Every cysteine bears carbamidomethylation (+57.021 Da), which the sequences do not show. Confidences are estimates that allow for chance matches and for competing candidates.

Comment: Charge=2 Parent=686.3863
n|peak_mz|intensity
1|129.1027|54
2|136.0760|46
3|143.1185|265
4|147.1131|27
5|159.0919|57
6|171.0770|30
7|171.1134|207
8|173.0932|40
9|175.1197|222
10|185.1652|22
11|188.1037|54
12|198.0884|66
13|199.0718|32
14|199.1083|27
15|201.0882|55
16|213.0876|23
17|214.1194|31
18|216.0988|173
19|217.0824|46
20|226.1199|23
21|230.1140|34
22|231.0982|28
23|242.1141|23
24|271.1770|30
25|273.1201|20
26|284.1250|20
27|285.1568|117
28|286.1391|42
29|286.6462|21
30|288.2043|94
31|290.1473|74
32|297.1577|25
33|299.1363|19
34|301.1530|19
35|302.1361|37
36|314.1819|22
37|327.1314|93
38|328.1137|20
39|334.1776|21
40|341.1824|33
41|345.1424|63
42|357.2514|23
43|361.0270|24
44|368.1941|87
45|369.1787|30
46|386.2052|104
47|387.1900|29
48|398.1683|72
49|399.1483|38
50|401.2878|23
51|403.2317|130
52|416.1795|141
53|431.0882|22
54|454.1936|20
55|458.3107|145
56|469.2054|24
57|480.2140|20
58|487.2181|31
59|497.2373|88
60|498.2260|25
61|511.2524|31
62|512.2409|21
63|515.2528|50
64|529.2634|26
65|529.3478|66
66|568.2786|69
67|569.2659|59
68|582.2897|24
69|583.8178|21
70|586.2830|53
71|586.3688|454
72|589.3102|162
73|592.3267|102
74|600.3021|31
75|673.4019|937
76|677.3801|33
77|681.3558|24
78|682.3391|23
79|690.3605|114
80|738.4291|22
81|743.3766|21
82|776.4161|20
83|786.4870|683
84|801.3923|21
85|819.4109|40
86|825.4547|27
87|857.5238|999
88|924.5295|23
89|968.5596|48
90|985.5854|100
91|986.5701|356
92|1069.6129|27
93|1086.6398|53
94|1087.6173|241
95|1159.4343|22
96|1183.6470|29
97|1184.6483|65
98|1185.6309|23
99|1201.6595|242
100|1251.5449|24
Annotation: 143.1185 (a2); 171.1134 (b2); 173.0932 (int. Q(deam)A-CO); 175.1197 (y1); 188.1037 (int. NT-CO); 198.0884 (int. NT-H2O); 201.0882 (int. Q(deam)A); 213.0876 (int. TQ(deam)-H2O); 214.1194 (int. VN); 216.0988 (int. NT); 231.0982 (int. TQ(deam)); 271.1770 (y2-NH3); 273.1201 (int. SGAG); 284.1250 (int. TQ(deam)A-H2O); 285.1568 (b3); 288.2043 (y2); 302.1361 (int. TQ(deam)A); 327.1314 (int. NTQ(deam)-H2O); 345.1424 (int. NTQ(deam)); 368.1941 (b4-H2O); 369.1787 (b4-NH3); 386.2052 (b4); 401.2878 (y3); 416.1795 (int. NTQ(deam)A); 458.3107 (y4); 497.2373 (b5-H2O); 498.2260 (b5-NH3); 515.2528 (b5); 529.3478 (y5); 568.2786 (b6-H2O); 586.2830 (b6); 586.3688 (y6); 592.3267 (y12-H2O++); 673.4019 (y7); 677.3801 (precursor-H2O++); 681.3558 (b7-H2O); 682.3391 (b7-NH3); 786.4870 (y8); 857.5238 (y9); 968.5596 (y10-H2O); 986.5701 (y10); 1069.6129 (y11-H2O); 1087.6173 (y11); 1183.6470 (y12-H2O); 1201.6595 (y12)
Candidate: AVNTQ(deam)ALSGAGILR 0.99
Molecular formula: C58H102N18O20
Mass error: +4.6 ppm
Explained intensity: 76%
Source protein: Sorting nexin-2 (SNX2, O60749)
Species: Homo sapiens
Neutral mass: 1370.758 Da
Order not fixed by the main ion series: A1-V2

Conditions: The biological source of the sample is Homo sapiens. Protease used: trypsin. Peptides were fragmented with HCD.